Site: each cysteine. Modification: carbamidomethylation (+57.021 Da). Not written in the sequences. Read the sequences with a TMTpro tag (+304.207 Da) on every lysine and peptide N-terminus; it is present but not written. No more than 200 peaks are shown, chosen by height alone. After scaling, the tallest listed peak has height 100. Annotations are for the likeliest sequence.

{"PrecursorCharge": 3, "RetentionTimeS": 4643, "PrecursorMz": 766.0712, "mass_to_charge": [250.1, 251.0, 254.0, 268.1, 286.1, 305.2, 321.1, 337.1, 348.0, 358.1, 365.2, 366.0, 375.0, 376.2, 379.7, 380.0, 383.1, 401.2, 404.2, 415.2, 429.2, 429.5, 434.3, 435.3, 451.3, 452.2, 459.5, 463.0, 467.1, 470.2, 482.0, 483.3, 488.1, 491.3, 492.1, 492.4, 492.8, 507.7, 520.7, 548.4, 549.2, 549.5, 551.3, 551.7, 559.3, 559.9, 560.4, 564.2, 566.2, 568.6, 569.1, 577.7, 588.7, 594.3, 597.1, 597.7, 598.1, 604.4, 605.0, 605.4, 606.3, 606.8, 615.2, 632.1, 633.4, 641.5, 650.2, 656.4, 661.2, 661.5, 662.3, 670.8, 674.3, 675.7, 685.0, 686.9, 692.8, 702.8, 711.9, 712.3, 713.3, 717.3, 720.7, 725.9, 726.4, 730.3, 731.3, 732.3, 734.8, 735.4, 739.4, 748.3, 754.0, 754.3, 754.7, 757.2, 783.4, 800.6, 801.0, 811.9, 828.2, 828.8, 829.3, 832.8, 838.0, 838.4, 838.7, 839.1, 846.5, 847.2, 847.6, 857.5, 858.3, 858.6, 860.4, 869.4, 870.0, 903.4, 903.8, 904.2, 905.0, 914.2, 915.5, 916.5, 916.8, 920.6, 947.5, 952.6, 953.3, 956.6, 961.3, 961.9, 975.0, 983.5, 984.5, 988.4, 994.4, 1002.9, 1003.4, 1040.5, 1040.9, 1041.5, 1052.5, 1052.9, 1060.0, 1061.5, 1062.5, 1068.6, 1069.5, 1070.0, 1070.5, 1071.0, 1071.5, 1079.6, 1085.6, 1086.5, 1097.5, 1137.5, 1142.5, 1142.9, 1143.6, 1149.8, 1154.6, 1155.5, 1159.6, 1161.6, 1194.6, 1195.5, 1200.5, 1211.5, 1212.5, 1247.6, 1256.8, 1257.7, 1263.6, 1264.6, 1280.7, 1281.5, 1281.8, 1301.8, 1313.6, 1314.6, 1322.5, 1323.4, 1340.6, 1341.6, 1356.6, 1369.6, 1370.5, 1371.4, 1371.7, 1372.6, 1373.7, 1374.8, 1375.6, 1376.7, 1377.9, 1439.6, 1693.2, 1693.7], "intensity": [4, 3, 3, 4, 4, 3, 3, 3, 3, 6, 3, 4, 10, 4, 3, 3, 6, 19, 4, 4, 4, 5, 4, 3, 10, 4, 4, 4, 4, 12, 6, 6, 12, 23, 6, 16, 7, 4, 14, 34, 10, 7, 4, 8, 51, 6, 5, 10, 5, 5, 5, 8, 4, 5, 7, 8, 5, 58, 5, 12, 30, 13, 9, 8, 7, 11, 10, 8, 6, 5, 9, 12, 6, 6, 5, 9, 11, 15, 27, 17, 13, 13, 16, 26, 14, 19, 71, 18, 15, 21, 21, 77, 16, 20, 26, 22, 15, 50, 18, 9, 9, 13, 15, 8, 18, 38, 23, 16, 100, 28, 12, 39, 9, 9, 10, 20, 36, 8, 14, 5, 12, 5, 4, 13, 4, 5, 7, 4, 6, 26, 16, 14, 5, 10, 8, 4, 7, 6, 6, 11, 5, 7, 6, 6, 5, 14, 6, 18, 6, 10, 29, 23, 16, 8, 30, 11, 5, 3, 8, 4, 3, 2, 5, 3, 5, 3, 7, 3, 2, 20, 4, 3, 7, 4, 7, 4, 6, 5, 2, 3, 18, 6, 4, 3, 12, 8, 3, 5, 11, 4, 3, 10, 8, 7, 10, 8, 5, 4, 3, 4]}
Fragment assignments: {"559.3": "y5", "674.3": "y6 +D", "731.3": "y7 +G", "846.5": "y8 +D", "983.5": "y9 +H", "1040.5": "y10 +G", "520.7": "y10++", "1154.6": "y11 +N", "577.7": "y11++", "1211.5": "y12 +G", "606.3": "y12++", "1340.6": "y13 +E", "670.8": "y13++", "1439.6": "y14 +V", "847.2": "y17++ +PGV", "491.3": "b1 +W", "604.4": "b2 +L", "857.5": "b5 +PGV", "956.6": "b6 +V", "1085.6": "b7 +E", "1142.5": "b8 +G", "1313.6": "b10 +NG", "725.9": "b11++ +H", "783.4": "b12++ +D", "811.9": "b13++ +G", "869.4": "b14++ +D", "1061.5": "b18++", "358.1": "y3-NH3", "470.2": "y4-H2O", "860.4": "b14-H2O++", "838.4": "y17-H2O++ or y17-NH3++", "492.1": "b1 iso1", "732.3": "y7 iso1", "858.3": "b5 iso1", "984.5": "y9 iso1", "1086.5": "b7 iso1", "1155.5": "y11 iso1", "1212.5": "y12 iso1", "1314.6": "b10 iso1", "1341.6": "y13 iso1"}
Peptide call: WLPGVVEGNGHDGDAITVR
Estimated probability: 99%
Modified residues: only the fixed ones
Elemental formula: C95[13C]7H159N27[15N]2O31
Theoretical neutral mass: 2295.1932 Da
Precursor mass error: -0.6 ppm
Share of listed intensity explained: 35%
Backbone bonds with an ion: 13 of 18

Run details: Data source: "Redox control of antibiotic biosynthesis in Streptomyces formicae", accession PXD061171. The sample comes from Streptomyces formicae. Conditions of this sample: material: whole-cell biomass; medium: SFM agar; time: 5 days growth. Proteolysis: trypsin. Instrument and fragmentation method: Orbitrap Eclipse, CID. Expect fragment mass errors of up to 0.5 m/z.